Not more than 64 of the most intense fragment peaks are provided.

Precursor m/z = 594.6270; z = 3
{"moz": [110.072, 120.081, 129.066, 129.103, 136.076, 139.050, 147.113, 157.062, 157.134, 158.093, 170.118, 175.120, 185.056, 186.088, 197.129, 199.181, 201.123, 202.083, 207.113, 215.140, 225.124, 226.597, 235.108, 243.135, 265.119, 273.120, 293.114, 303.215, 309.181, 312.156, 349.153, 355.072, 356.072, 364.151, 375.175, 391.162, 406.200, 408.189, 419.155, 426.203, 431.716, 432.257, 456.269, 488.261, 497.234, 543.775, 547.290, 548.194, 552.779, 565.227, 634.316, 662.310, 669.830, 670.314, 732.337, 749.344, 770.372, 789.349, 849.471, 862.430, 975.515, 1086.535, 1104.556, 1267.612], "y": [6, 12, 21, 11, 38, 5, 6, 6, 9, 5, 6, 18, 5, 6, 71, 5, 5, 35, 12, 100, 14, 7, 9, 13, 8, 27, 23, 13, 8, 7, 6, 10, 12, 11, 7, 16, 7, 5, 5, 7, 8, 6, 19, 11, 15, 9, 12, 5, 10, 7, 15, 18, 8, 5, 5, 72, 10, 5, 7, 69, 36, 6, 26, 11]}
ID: EISNAYEILSDDEKR (99%)
PTMs: none
Molecular formula: C75H120N20O30
Mass error: +6.3 ppm
Share of listed intensity explained: 72%
Bonds covered: 12 of 14
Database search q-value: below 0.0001
Measured neutral mass: 1780.859 Da
Stretches of unproven order: E1-I2, S3-N4
Assigned peaks:
136.08,Imm-Y
158.09,y1-NH3
175.12,y1
186.09,internal-NA
201.12,internal-IS
202.08,internal-SN
207.11,internal-AY-CO
215.14,a2
225.12,b2-H2O
235.11,internal-AY
243.14,b2
265.12,internal-YE-CO
273.12,internal-SNA
293.11,internal-YE
303.22,y2
312.16,b3-H2O
349.15,internal-NAY
364.15,internal-AYE
375.18,y6++
406.20,internal-YEI
426.20,b4-H2O
431.72,y7++
432.26,y3
488.26,y8++
497.23,b5-H2O
543.78,y9-H2O++
547.29,y4
552.78,y9++
634.32,y10++
662.31,y5
669.83,y11++
749.34,y6
770.37,y13++
789.35,b7-H2O
862.43,y7
975.52,y8
1086.54,y9-H2O
1104.56,y9
1267.61,y10

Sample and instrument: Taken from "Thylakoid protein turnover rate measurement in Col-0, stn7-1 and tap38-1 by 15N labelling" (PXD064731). Species sampled: Arabidopsis thaliana. The sample: strain: Col-0; genotype: wild type; treatment: 15N metabolic labelling. The sample was digested using trypsin. The fragmentation method was HCD, and the measurements were made on Orbitrap Exploris 240.